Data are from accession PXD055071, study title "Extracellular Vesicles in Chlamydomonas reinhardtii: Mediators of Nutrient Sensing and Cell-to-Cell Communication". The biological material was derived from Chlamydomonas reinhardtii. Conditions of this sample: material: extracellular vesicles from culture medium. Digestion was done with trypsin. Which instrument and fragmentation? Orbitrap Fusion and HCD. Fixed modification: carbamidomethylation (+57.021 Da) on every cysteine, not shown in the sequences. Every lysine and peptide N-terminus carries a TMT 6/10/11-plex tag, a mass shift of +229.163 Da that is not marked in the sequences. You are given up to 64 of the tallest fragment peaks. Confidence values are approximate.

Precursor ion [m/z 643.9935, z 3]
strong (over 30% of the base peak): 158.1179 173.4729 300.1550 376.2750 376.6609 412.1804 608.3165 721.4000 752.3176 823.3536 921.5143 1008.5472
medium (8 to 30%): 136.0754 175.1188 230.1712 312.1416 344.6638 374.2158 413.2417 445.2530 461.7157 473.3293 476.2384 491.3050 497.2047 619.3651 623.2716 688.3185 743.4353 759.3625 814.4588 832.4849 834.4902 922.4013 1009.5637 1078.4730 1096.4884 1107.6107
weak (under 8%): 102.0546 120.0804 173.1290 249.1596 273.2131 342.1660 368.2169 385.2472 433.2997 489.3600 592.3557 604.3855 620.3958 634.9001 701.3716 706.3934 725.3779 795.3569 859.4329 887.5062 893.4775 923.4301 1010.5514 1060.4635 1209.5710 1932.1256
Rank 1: DMM[+15.9949]EAVSSIIYAAQR, 0.98
Modifications: oxidation on M3 | Molecular formula: C79[13C]4H137N20[15N]O27S2 | Theoretical neutral mass: 1928.9539 Da | Precursor mass error: +2.5 ppm | Bond coverage: 12 of 14 | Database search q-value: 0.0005 | Protein: IST1-like protein (CHLRE_10g435400v5, A0A2K3DA55) | Protein positions: 95-109 | Organism: Chlamydomonas reinhardtii | Neutral mass: 1928.959 Da | Residues whose order the peaks leave open: D1-M2, A13-Q14
What each peak is: 102.05 is immonium E; 136.08 is immonium Y; 175.12 is y1; 230.17 is whole tag; 300.16 is internal-EAV; 374.22 is y3; 445.25 is y4; 476.24 is b2; 608.32 is y5; 623.27 is b3; 688.32 is b4-CH4SO; 721.40 is y6; 752.32 is b4; 795.36 is a5; 823.35 is b5; 834.49 is y7; 921.51 is y8; 1008.55 is y9; 1078.47 is b8-H2O; 1096.49 is b8; 1107.61 is y10; 1209.57 is b9